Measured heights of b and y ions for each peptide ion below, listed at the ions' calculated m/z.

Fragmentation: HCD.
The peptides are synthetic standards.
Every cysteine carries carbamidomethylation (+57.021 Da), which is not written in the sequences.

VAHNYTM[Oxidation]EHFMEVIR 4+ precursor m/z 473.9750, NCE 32
171.113: 0.119 [b2] | 175.119: 0.746 [y1] | 211.611: 0.060 [b4++] | 288.203: 0.896 [y2] | 308.172: 0.463 [b3]
387.271: 0.911 [y3] | 416.182: 0.060 [b10+++] | 422.215: 0.448 [b4] | 466.245: 0.478 [y7++] | 516.314: 0.896 [y4]
530.766: 0.119 [y8++] | 550.235: 0.403 [b9++] | 574.929: 0.672 [y13+++] | 585.278: 0.373 [b5] | 598.608: 0.716 [y14+++]
604.284: 1.000 [y9++] | 623.769: 0.299 [b10++] | 647.354: 0.687 [y5] | 654.807: 0.657 [y10++] | 686.326: 0.075 [b6]
689.289: 0.104 [b11++] | 736.339: 0.328 [y11++] | 753.811: 0.239 [b12++] | 793.361: 0.776 [y12++] | 794.423: 0.702 [y6]
833.361: 0.075 [b7] | 931.482: 0.224 [y7] | 962.404: 0.045 [b8] | 1060.524: 0.119 [y8] | 1207.560: 0.045 [y9]

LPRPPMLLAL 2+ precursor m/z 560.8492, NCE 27
132.102: 0.210 [y1] | 203.139: 0.550 [y2] | 316.223: 0.080 [y3] | 346.699: 0.070 [b6++] | 367.245: 0.050 [b3]
403.241: 0.510 [b7++] | 429.307: 0.010 [y4] | 459.783: 0.780 [b8++] | 495.302: 0.700 [b9++] | 504.307: 0.030 [y9++]
561.351: 0.160 [b5] | 692.391: 0.270 [b6] | 754.453: 0.050 [y7] | 805.475: 1.000 [b7] | 910.554: 0.020 [y8]
918.559: 0.950 [b8] | 989.596: 0.270 [b9] | 1007.607: 0.050 [y9]

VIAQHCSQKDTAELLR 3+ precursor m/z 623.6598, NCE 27
175.119: 0.040 [y1] | 213.160: 0.190 [b2] | 284.197: 0.040 [b3] | 288.203: 0.010 [y2] | 401.287: 0.030 [y3]
412.255: 0.010 [b4] | 473.272: 0.040 [y8++] | 526.769: 0.010 [b9++] | 530.330: 0.030 [y4] | 549.314: 0.010 [b5]
580.817: 0.020 [y10++] | 584.282: 0.060 [b10++] | 601.367: 0.050 [y5] | 634.806: 0.020 [b11++] | 660.832: 0.090 [y11++]
670.325: 0.010 [b12++] | 702.414: 0.100 [y6] | 709.345: 0.010 [b6] | 729.362: 0.240 [y12++] | 791.388: 0.030 [b14++]
793.391: 0.090 [y13++] | 817.441: 0.140 [y7] | 828.910: 1.000 [y14++] | 885.452: 0.120 [y15++] | 924.436: 0.040 [b8]
945.536: 0.030 [y8] | 1160.627: 0.020 [y10] | 1320.658: 0.020 [y11]

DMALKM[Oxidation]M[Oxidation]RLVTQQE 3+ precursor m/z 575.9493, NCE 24
148.060: 0.800 [y1] | 247.075: 0.153 [b2] | 276.119: 0.153 [y2] | 318.112: 0.165 [b3] | 431.196: 0.047 [b4]
505.225: 0.047 [y4] | 510.761: 0.047 [y8++] | 561.777: 0.071 [b9++] | 611.311: 0.447 [b10++] | 648.326: 0.035 [y10++]
661.835: 0.459 [b11++] | 704.868: 0.024 [y11++] | 725.864: 0.800 [b12++] | 740.387: 0.082 [y12++] | 789.894: 1.000 [b13++]
1020.514: 0.035 [y8]

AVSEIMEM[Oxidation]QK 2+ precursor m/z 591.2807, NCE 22
147.113: 0.070 [y1] | 171.113: 0.520 [b2] | 258.145: 0.140 [b3] | 275.171: 0.040 [y2] | 387.187: 0.190 [b4]
398.191: 0.070 [y6++] | 422.207: 0.120 [y3] | 462.712: 0.020 [y7++] | 500.271: 0.190 [b5] | 506.228: 0.510 [y8++]
551.249: 0.280 [y4] | 555.762: 0.060 [y9++] | 631.312: 0.050 [b6] | 682.290: 0.690 [y5] | 760.355: 0.030 [b7]
795.374: 0.450 [y6] | 907.390: 0.030 [b8] | 924.417: 0.180 [y7] | 1011.449: 1.000 [y8] | 1035.448: 0.040 [b9]

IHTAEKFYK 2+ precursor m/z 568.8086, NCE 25
147.113: 0.170 [y1] | 251.150: 0.870 [b2] | 310.176: 0.070 [y2] | 352.198: 0.090 [b3] | 457.245: 0.050 [y3]
495.756: 0.020 [b8++] | 512.267: 0.630 [y8++] | 552.278: 0.070 [b5] | 585.340: 0.060 [y4] | 785.419: 0.130 [y6]
827.441: 0.030 [b7] | 886.467: 1.000 [y7] | 990.504: 0.120 [b8]

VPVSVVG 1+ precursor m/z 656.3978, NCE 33
175.108: 0.165 [y2] | 197.128: 0.906 [b2] | 274.176: 0.012 [y3] | 296.197: 0.329 [b3] | 361.208: 0.024 [y4]
383.229: 1.000 [b4] | 482.297: 0.824 [b5] | 557.329: 0.212 [y6] | 581.366: 0.235 [b6]

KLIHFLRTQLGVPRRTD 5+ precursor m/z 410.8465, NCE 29
134.045: 0.020 [y1] | 246.668: 0.020 [b4++] | 322.677: 0.010 [y5++] | 355.270: 0.020 [b3] | 400.722: 0.110 [y7++]
433.581: 0.070 [y11+++] | 457.264: 0.060 [y8++] | 471.276: 0.480 [y12+++] | 492.329: 0.030 [b4] | 520.299: 1.000 [y13+++]
521.294: 0.090 [y9++] | 565.985: 0.590 [y14+++] | 571.817: 0.020 [y10++] | 603.680: 0.090 [y15+++]

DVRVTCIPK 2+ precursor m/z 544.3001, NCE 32
147.113: 0.110 [y1] | 215.103: 0.020 [b2] | 244.166: 1.000 [y2] | 357.250: 0.020 [y3] | 366.179: 0.040 [b6++]
371.204: 0.020 [b3] | 437.252: 0.010 [y7++] | 470.272: 0.010 [b4] | 486.787: 0.480 [y8++] | 571.320: 0.050 [b5]
618.328: 0.010 [y5] | 717.396: 0.020 [y6] | 731.350: 0.290 [b6] | 844.435: 0.440 [b7]

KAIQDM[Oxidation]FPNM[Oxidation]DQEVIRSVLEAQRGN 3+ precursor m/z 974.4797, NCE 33
133.061: 0.078 [y1] | 200.139: 0.188 [b2] | 313.223: 0.438 [b3] | 346.183: 0.047 [y3] | 441.282: 0.109 [b4]
545.279: 0.281 [y5] | 556.309: 0.297 [b5] | 565.307: 0.031 [y10++] | 621.849: 0.062 [y11++] | 671.383: 0.172 [y12++]
674.322: 0.062 [y6] | 703.344: 0.094 [b6] | 735.905: 0.078 [y13++] | 787.406: 0.219 [y7] | 799.934: 1.000 [y14++]
850.413: 0.156 [b7] | 857.448: 0.109 [y15++] | 886.474: 0.047 [y8] | 947.466: 0.594 [b8] | 973.506: 0.141 [y9]
987.987: 0.094 [y17++] | 1036.513: 0.594 [y18++] | 1110.047: 0.125 [y19++] | 1183.565: 0.062 [y20++] | 1224.599: 0.047 [b21++]

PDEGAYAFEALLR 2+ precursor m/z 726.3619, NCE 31
175.119: 0.190 [y1] | 213.087: 1.000 [b2] | 288.203: 0.100 [y2] | 342.130: 0.680 [b3] | 399.151: 0.290 [b4]
401.287: 0.090 [y3] | 470.188: 0.450 [b5] | 472.324: 0.250 [y4] | 601.367: 0.240 [y5] | 633.251: 0.160 [b6]
704.289: 0.090 [b7] | 748.435: 0.580 [y6] | 819.472: 0.820 [y7] | 851.357: 0.020 [b8] | 980.400: 0.020 [b9]
982.536: 0.810 [y8] | 1051.437: 0.020 [b10] | 1053.573: 0.200 [y9] | 1110.594: 0.440 [y10] | 1239.637: 0.330 [y11]
1354.664: 0.310 [y12]

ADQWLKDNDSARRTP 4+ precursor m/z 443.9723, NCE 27
187.071: 0.100 [b2] | 315.130: 0.020 [b3] | 344.198: 0.200 [y6++] | 387.199: 0.050 [y10+++] | 401.712: 0.010 [y7++]
424.893: 0.080 [y11+++] | 458.733: 0.100 [y8++] | 486.920: 0.220 [y12+++] | 516.247: 0.200 [y9++] | 529.606: 0.210 [y13+++]
553.273: 0.020 [b14+++] | 567.948: 1.000 [y14+++] | 580.294: 0.250 [y10++] | 636.836: 0.220 [y11++] | 729.876: 0.130 [y12++]